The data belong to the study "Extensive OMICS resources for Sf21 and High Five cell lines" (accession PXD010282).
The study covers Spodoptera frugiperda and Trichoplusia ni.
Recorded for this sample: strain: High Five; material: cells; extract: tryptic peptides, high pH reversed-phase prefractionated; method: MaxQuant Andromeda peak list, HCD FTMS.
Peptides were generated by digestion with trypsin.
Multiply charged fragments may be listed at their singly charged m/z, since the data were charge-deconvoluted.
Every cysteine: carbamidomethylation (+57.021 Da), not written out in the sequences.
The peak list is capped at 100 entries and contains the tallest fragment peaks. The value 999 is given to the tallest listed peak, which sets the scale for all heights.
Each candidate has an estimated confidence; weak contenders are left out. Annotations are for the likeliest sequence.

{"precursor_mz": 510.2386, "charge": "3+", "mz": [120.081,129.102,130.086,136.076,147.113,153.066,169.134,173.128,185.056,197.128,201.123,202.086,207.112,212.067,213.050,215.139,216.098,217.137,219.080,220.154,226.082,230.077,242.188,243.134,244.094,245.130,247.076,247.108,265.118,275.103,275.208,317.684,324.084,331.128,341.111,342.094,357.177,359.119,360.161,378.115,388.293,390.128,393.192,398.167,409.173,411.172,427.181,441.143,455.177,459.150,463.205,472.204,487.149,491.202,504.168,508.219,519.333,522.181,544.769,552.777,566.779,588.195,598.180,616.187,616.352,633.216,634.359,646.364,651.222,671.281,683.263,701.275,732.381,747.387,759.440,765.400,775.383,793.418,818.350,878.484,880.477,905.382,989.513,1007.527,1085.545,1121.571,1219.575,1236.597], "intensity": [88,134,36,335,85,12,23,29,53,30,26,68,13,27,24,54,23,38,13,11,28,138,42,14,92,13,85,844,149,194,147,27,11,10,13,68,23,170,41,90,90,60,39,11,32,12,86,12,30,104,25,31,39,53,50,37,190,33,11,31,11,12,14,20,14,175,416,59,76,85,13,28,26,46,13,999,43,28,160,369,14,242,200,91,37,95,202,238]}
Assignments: 147.11 (y1); 275.21 (y2); 388.29 (y3); 519.33 (y4); 634.36 (y5); 317.68 (y5(2+)); 765.40 (y6); 878.48 (y7); 1007.53 (y8); 1121.57 (y9); 1236.60 (y10); 522.18 (b4); 651.22 (b5); 129.10 (y1-H2O); 130.09 (y1-NH3); 616.35 (y5-H2O); 747.39 (y6-H2O); 989.51 (y8-H2O); 552.78 (y9-NH3(2+)); 1219.58 (y10-NH3); 275.10 (b2-H2O); 390.13 (b3-H2O); 504.17 (b4-H2O); 633.22 (b5-H2O); 265.12 (a2); 215.14 (int(EI-CO)); 216.10 (int(NE-CO)); 217.14 (int(IM-CO)); 219.08 (int(MD-CO)); 226.08 (int(NE-H2O)); 230.08 (int(DN)); 242.19 (int(LK)); 243.13 (int(EI)); 244.09 (int(NE)); 245.13 (int(IM)); 247.08 (int(MD)); 341.11 (int(DNE-H2O)); 357.18 (int(NEI)); 359.12 (int(DNE)); 360.16 (int(IMD)); 378.12 (int(MDM)); 472.20 (int(DNEI)); 491.20 (int(IMDM)); 136.08 (immonium Y)
Putative peptide: EYDNEIMDMLKK, very strong, 99%
Chemical formula: C65H105N15O23S2
Theoretical neutral mass: 1527.6949 Da
Error: -0.6 ppm
Explained intensity: 68%
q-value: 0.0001
Residues the ladder does not order: E1-Y2